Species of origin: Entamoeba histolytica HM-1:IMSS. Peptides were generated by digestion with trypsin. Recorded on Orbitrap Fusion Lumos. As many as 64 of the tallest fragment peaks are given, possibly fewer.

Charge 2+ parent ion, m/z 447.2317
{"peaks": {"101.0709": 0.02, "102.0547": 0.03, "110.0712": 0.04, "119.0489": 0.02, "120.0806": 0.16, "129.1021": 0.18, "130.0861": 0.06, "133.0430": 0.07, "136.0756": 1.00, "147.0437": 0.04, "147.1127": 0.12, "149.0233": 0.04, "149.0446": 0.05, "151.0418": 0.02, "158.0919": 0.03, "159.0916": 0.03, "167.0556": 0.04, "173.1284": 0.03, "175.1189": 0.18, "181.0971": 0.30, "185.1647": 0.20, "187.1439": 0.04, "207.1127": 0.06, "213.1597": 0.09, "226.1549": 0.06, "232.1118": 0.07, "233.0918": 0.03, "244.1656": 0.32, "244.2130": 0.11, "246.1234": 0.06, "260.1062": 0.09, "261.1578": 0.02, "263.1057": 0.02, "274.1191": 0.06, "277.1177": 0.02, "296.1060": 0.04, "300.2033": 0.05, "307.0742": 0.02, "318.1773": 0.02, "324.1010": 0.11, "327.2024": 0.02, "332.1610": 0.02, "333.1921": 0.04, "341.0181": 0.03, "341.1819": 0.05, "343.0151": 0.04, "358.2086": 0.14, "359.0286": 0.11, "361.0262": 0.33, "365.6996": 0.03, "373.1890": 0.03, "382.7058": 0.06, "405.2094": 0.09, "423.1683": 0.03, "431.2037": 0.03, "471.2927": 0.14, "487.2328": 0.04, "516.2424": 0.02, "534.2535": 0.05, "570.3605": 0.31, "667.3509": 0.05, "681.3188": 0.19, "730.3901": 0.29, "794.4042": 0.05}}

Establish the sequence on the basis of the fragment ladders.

Neutral mass 892.449 Da (precursor m/z 447.2317, 2+).

Reading from the C-terminal end, the y series starts at water plus a proton (19.018):
y1 147.1127: +128.0949 = K
y2 244.1656: +97.0529 = P
y3 358.2086: +114.0430 = N
y4 471.2927: +113.0841 = L/I
y5 570.3605: +99.0678 = V
y6 730.3901: +160.0296 = C(+57.02)
Spacing between the final y ion and MH+: 163.07 = Y

Reading from the N-terminal end, the b series starts at a proton (1.007):
b2 324.1010: +323.0937 = perhaps C(+57.02) + Y (order unknown)
b3 423.1683: +99.0673 = V

Peptide match YC(cam)VLNPK; calc. mass 892.448 Da. Caveat: nothing in these steps tells L from I.

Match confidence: confident, 99%
Ions assigned: 147.11 y1, 244.17 y2, 358.21 y3, 471.29 y4, 570.36 y5, 730.39 y6, 365.70 y6++, 324.10 b2, 423.17 b3, 129.10 y1-H2O, 130.09 y1-NH3, 226.15 y2-H2O, 341.18 y3-NH3, 296.11 a2, 185.16 VL-CO internal, 213.16 VL internal, 232.11 C(cam)V-CO internal, 260.11 C(cam)V internal, 327.20 VLN internal, 373.19 C(cam)VL internal, 487.23 C(cam)VLN internal, 133.04 immonium C(cam), 136.08 immonium Y